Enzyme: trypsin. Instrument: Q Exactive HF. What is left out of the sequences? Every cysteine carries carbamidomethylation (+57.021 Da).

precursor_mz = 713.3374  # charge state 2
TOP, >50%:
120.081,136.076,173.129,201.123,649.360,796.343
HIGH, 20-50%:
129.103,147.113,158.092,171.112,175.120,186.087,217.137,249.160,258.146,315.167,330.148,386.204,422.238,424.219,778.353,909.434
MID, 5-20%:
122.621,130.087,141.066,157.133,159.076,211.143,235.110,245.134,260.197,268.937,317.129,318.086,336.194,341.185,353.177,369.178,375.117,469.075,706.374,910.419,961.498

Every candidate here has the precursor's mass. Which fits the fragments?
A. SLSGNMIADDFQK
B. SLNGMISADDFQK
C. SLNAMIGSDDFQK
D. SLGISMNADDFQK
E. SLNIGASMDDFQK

C fits best. Matched b and y ions: 3 for A, 4 for B, 7 for C, 4 for D and 4 for E.

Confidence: near certain, 99%
Fragment ions:
ion	m/z
y1+	147.11
y3+	422.24
y7+	796.34
y8+	909.43
b2+	201.12
b3+	315.17
b4+	386.20
y1-H2O+	129.10
y1-NH3+	130.09
y2-NH3+	258.15
b4-NH3+	369.18
a2+	173.13
NAM internal	317.13
GSDD internal	375.12
Imm-F	120.08